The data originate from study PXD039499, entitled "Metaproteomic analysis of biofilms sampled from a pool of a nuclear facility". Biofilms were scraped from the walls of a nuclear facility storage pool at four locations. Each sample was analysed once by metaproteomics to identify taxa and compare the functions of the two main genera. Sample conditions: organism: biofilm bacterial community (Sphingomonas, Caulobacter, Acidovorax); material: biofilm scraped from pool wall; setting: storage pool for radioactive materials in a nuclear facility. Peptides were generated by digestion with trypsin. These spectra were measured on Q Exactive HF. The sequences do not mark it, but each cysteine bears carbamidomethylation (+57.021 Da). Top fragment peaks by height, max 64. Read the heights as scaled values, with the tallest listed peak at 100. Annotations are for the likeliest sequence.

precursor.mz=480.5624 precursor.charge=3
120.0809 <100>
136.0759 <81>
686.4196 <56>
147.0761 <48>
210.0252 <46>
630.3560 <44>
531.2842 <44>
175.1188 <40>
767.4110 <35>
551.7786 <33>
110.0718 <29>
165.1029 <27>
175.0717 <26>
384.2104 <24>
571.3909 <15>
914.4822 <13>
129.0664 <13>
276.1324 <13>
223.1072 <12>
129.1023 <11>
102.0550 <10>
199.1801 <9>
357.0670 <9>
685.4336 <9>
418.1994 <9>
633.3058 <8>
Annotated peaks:
- 120.08: Imm-F
- 136.08: Imm-Y
- 147.08: a2
- 630.36: y5
- 531.28: y4
- 175.12: y1
- 767.41: y6
- 551.78: y9^2
- 110.07: Imm-H
- 175.07: b2
- 384.21: y6^2
- 914.48: y7
- 418.20: y3
- 633.31: y10^2
Peptide call: SSYGMFHVLQDR (prob. 0.99)
Precursor error: -0.7 ppm | Cleavages seen: 8 of 11 | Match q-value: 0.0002 | Observed mass: 1438.665 Da | Stretches of unproven order: G4-M5, Q10-D11